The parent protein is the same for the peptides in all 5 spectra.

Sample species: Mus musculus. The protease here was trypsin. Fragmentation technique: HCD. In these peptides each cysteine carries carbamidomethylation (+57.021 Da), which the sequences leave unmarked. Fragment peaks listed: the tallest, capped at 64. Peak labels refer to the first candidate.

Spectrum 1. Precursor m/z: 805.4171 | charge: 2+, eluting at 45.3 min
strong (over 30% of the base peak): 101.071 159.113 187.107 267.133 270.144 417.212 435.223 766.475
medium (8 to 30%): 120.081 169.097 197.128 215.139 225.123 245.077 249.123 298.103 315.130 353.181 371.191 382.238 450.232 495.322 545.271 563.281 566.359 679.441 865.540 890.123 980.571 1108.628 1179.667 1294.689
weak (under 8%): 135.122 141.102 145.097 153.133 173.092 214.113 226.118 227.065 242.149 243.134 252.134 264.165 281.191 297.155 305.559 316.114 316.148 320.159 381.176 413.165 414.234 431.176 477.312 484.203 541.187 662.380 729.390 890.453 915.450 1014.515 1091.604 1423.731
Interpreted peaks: 153.133 y1, 281.191 y2, 382.238 y3, 495.322 y4, 566.359 y5, 679.441 y6, 766.475 y7, 865.540 y8, 980.571 y9, 1108.628 y10, 1179.667 y11, 1294.689 y12, 1423.731 y13, 187.107 b2, 316.148 b3, 431.176 b4, 135.122 y1-H2O, 264.165 y2-NH3, 477.312 y4-H2O, 1091.604 y10-NH3, 169.097 b2-H2O, 413.165 b4-H2O, 484.203 b5-H2O, 159.113 a2, 197.128 internal LT-H2O, 215.139 internal LT, 227.065 internal ED-H2O, 245.077 internal ED, 298.103 internal EDA-H2O, 315.130 internal DAQ, 316.114 internal EDA, 414.234 internal ALTQ, 101.071 Q immonium
Peptide matches:
1) SVEDAQDVSLALTQK(+6)	0.90

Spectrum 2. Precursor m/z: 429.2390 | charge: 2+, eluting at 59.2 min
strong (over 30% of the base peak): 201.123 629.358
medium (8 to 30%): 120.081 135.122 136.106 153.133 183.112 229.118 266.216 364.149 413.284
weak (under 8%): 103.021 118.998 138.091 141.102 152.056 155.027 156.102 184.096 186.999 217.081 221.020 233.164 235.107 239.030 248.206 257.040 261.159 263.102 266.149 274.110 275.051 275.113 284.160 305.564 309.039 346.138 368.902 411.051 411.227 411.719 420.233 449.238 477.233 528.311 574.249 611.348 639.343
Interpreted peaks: 153.133 y1, 266.216 y2, 413.284 y3, 528.311 y4, 629.358 y5, 229.118 b2, 135.122 y1-H2O, 136.106 y1-NH3, 248.206 y2-H2O, 611.348 y5-H2O, 574.249 b5-H2O, 201.123 a2, 420.233 p-H2O 2+, 217.081 internal TD, 233.164 internal FL-CO, 235.107 internal DF-CO, 261.159 internal FL, 263.102 internal DF, 346.138 internal TDF-H2O, 364.149 internal TDF, 477.233 internal LTDF, 120.081 F immonium
Peptide matches:
1) DLTDFLK(+6)	0.99

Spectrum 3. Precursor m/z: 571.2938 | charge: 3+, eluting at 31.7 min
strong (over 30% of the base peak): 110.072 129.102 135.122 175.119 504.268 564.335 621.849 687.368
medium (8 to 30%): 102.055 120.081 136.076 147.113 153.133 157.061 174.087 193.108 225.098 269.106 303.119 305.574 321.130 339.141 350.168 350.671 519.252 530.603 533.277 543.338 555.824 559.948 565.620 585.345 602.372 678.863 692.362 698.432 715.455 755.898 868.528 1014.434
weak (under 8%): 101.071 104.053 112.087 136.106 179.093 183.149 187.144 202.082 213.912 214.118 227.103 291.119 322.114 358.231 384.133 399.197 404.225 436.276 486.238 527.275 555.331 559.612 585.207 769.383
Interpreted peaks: 175.119 y1, 602.372 y5, 715.455 y6, 358.231 y6 2+, 436.276 y8 2+, 564.335 y10 2+, 621.849 y11 2+, 687.368 y12 2+, 755.898 y13 2+, 504.268 y13 3+, 533.277 y14 3+, 202.082 b2, 339.141 b3, 585.207 b5, 769.383 b14 2+, 585.345 y5-NH3, 698.432 y6-NH3, 555.331 y10-H2O 2+, 555.824 y10-NH3 2+, 321.130 b3-H2O, 322.114 b3-NH3, 174.087 a2, 565.620 p-NH3 3+, 225.098 internal SH, 269.106 internal HM, 384.133 internal HMD, 101.071 Q immonium, 104.053 M immonium, 110.072 H immonium, 112.087 R-NH3 immonium
Peptide matches:
1) NSHMDQQGVISAIRR	0.99

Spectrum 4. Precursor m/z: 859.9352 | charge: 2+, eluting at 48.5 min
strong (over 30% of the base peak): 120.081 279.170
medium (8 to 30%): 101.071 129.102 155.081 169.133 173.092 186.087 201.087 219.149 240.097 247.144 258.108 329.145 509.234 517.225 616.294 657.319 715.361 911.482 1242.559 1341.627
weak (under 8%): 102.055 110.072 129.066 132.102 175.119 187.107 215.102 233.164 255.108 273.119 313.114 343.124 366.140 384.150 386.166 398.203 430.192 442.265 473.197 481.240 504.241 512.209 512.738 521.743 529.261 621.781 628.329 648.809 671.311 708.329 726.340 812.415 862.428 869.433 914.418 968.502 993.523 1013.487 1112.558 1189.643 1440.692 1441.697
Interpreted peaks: 132.102 y1, 279.170 y2, 993.523 y9, 1189.643 y11, 201.087 b2, 329.145 b3, 386.166 b4, 473.197 b5, 726.340 b8, 1242.559 b13, 621.781 b13 2+, 1341.627 b14, 671.311 b14 2+, 1440.692 b15, 512.209 b6-H2O, 708.329 b8-H2O, 173.092 a2, 155.081 internal GP, 186.087 internal QG, 187.107 internal VS, 215.102 internal DV, 219.149 internal VF-CO, 240.097 internal EQ-H2O, 247.144 internal VF, 255.108 internal QGS-H2O, 258.108 internal EQ, 273.119 internal QGS, 430.192 internal GEKD, 442.265 internal KDVV, 101.071 Q immonium, 102.055 E immonium, 120.081 F immonium, 1441.697 b15 iso1
Peptide matches:
1) AEQGSGPVSGEKDVVFL	0.99

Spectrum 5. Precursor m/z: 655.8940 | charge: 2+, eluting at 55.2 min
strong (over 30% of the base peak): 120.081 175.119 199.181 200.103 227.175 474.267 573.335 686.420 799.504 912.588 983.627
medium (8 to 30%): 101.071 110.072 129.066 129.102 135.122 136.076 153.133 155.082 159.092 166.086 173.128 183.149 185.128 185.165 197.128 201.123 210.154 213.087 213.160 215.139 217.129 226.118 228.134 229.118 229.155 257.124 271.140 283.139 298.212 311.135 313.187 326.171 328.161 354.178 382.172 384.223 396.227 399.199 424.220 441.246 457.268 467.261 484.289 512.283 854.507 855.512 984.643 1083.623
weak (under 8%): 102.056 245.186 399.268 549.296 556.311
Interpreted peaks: 175.119 y1, 474.267 y4, 573.335 y5, 686.420 y6, 799.504 y7, 912.588 y8, 983.627 y9, 129.066 b2, 200.103 b3, 328.161 b4, 399.199 b5, 512.283 b6, 556.311 y5-NH3, 311.135 b4-NH3, 382.172 b5-NH3, 101.071 a2, 484.289 a6, 185.128 internal AL, 185.165 internal LV-CO, 199.181 internal LI-CO, 213.160 internal LV, 227.175 internal LI, 257.124 internal GAQ, 271.140 internal AQA, 298.212 internal ALI, 313.187 internal QAL, 384.223 internal AQAL, 102.056 E immonium
Peptide matches:
1) AGAQALILVGLER	0.99

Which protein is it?
Collagen alpha-3(VI) chain (Col6a3, E9PWQ3).